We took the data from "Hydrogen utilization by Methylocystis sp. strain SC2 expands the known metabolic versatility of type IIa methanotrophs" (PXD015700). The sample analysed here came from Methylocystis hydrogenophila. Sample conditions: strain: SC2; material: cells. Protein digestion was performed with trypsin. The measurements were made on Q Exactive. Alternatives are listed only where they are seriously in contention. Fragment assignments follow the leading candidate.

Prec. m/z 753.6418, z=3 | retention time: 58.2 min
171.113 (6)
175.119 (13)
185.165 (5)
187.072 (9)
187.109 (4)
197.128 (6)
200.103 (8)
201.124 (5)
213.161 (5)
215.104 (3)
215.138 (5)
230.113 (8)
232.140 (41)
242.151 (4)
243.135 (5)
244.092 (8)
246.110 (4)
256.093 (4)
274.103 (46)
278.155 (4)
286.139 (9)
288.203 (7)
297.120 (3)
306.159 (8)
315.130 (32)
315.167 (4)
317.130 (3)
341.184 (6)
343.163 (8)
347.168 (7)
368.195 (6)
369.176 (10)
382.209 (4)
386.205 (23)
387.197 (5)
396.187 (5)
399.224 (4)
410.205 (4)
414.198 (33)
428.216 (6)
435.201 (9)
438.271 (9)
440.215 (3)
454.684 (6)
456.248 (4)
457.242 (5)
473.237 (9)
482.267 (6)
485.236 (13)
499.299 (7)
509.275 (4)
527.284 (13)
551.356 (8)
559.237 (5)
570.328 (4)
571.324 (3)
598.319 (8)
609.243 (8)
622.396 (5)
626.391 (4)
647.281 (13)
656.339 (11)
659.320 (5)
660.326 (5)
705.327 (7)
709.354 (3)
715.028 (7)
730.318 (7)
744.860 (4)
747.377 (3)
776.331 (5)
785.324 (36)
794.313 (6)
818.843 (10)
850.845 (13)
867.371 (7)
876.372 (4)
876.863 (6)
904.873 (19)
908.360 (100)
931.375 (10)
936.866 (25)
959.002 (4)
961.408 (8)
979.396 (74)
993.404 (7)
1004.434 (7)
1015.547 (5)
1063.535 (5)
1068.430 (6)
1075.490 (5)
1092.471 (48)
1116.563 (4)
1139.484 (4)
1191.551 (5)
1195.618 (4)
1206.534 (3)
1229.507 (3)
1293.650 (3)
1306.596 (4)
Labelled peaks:
y1 +R	175.12
y2 +M	306.16
y3 +E	435.20
y5 +PD	647.28
y6 +M[Oxidation]	794.31
y7 +H	931.38
y8 +H	1068.43
y9 +A	1139.48
y13(2+)	785.32
y14(2+) +M	850.85
y15(2+) +D	908.36
y16(2+) +G	936.87
y17(2+) +L	993.40
b3 +SGE	274.10
b6 +LGD	559.24
y6-CH4SO	730.32
y7-CH4SO	867.37
y8-CH4SO	1004.43
y14-CH4SO(2+)	818.84
y16-CH4SO(2+)	904.87
y17-CH4SO(2+)	961.41
b3-H2O	256.09
b4-H2O	369.18
a3	246.11
int. LGD	286.14
Rank 1: SGELGDMPAMMAHHM[Oxidation]PDEMR
ID confidence: very high, 99%
Modified residues: oxidation on M15
Calculated mass: 2257.9047 Da
Mass error: -0.5 ppm
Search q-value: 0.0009
Precursor neutral mass: 2257.904 Da
Order not fixed by the main ion series: S1-E3, P8-M11, P16-D17